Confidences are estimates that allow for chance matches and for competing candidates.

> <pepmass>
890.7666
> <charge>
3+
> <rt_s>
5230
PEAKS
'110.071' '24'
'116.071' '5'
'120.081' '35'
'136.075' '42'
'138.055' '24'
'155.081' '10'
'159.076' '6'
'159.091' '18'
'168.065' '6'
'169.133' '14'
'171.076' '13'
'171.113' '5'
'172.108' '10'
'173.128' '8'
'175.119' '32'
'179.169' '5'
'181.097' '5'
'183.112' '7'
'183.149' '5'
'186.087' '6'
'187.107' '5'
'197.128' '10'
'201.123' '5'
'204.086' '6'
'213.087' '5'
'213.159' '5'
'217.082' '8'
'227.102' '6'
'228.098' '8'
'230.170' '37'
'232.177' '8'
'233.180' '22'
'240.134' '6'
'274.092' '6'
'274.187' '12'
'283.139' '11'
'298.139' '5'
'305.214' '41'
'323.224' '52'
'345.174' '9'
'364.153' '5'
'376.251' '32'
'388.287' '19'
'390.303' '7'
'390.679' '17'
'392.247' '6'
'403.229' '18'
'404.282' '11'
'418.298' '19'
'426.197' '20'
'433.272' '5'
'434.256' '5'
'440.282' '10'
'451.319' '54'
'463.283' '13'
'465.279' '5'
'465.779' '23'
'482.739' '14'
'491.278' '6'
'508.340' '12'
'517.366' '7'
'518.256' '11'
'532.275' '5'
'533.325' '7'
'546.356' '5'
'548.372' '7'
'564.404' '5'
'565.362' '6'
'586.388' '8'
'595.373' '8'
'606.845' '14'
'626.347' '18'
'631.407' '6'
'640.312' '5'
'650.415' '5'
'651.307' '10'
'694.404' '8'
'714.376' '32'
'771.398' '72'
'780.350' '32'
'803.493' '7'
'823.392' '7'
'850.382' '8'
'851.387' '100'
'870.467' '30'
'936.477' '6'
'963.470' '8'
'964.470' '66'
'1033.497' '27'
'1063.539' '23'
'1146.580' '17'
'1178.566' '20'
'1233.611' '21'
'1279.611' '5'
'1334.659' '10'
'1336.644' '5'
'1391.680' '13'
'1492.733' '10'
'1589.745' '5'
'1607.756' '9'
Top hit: (+304.21)-EGC(+57.02)EAIVDTGTSLM(+31.99)VGPVDEVR
Certainty: 90%
Molecular formula: C104[13C]7H185N27[15N]2O42S2
Mass error: -2.6 ppm
Cleavages seen: 20 of 21
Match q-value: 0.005
Protein: Cathepsin D (CTSD, P07339)
Order not shown by the fragments: P17-V18
Interpreted peaks: y1 (175.119); y2 (274.187); tag ion (305.214); int(SLM(+31.99)) (364.153); y3 (403.229); b1 (434.256); a2 (463.283); b2 (491.278); y4 (518.256); b3 (651.307); y6 (714.376); y7 (771.398); b4 (780.350); a5 (823.392); b5 (851.387); y8 (870.467); a6 (936.477); b6 (964.470); y9 (1033.497); b7 (1063.539); y10 (1146.580); b8 (1178.566); y11 (1233.611); b9 (1279.611); y12 (1334.659); b10 (1336.644); y13 (1391.680); y14 (1492.733); y15-H2O (1589.745); y15 (1607.756)

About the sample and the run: Taxon: Homo sapiens. Peptides were produced with trypsin as the protease. Fragmentation by HCD; spectra measured on Orbitrap Exploris 480.